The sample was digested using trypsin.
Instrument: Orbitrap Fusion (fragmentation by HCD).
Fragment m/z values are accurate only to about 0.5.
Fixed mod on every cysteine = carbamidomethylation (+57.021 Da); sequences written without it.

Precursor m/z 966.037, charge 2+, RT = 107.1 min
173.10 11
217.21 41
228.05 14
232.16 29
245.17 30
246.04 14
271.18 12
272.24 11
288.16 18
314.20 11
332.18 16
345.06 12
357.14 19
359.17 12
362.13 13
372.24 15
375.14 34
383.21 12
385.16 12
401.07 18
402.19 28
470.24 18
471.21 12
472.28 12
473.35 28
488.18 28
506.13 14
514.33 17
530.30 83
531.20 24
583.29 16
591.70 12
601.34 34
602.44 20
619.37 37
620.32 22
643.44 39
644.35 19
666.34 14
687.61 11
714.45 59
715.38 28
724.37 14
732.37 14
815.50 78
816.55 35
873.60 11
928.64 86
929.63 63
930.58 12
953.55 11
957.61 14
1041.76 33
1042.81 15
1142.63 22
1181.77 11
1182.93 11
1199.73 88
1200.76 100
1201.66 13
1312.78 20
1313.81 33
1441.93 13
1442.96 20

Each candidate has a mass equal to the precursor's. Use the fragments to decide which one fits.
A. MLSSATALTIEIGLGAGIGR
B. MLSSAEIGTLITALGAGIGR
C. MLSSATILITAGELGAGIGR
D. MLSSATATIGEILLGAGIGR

MLSSAEIGTLITALGAGIGR (B).

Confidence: 99%
Ion assignments: 217.21 = a2, 232.16 = y2, 245.17 = b2, 314.20 = b3-H2O, 332.18 = b3, 385.16 = y4-NH3, 402.19 = y4, 472.28 = b5-H2O, 473.35 = y5, 530.30 = y6, 531.20 = y6 iso1, 601.34 = b6-H2O, 619.37 = b6, 643.44 = y7, 644.35 = y7 iso1, 714.45 = y8, 715.38 = y8 iso1, 732.37 = b7, 815.50 = y9, 816.55 = y9 iso1, 928.64 = y10, 929.63 = y10 iso1, 1041.76 = y11, 1042.81 = y11 iso1, 1142.63 = y12, 1181.77 = y13-H2O, 1199.73 = y13, 1312.78 = y14, 1441.93 = y15